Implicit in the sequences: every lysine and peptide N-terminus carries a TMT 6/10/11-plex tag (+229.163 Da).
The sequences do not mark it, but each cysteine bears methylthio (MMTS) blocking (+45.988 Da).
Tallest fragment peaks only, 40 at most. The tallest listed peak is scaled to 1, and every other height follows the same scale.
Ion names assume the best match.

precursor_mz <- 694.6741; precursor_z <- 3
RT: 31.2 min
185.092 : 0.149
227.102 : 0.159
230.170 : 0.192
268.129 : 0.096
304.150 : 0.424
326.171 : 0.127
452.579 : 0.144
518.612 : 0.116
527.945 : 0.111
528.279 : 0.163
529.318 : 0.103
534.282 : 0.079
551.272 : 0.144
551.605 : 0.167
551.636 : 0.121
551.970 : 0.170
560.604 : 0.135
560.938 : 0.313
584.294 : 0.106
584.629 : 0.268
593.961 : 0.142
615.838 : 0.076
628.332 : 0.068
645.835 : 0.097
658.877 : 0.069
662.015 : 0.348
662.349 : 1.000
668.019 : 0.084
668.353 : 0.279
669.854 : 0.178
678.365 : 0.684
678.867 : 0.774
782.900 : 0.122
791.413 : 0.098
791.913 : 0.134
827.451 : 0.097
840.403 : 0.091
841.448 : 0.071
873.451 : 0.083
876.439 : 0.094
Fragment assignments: 678.87 -> b10-H3PO4++ iso1, 678.37 -> b10-H3PO4++, 304.15 -> y3, 662.02 -> parent-H3PO4+++, 230.17 -> whole tag, 791.91 -> b12-H3PO4++ iso1, 326.17 -> internal PEV, 529.32 -> b3, 791.41 -> b12-H3PO4++, 840.40 -> b12++, 873.45 -> b6, 628.33 -> b9-NH3++
Ranking:
1. IGESQESRRT[Phospho]PEVPST | 70%
2. IGESQES[Phospho]RRTPEVPST | 15%
3. IGES[Phospho]QESRRTPEVPST | 5%
Localization is not certain.
From protein: G-protein coupled receptor 157 (Gpr157, Q8C206)

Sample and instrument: Biological source: Mus musculus. The study asks how the natural compound Corylin delays aging in mice, using proteome, phosphoproteome and lysine acetylome profiling of quadriceps, kidney and liver from male and female mice. Young, aged, and aged Corylin-treated mice are compared, with samples multiplexed by TMT 10-plex labeling alongside a pooled reference channel. These runs are the phosphoproteome part. The peptides come from proteins digested with trypsin. Data were collected on Orbitrap Fusion Lumos.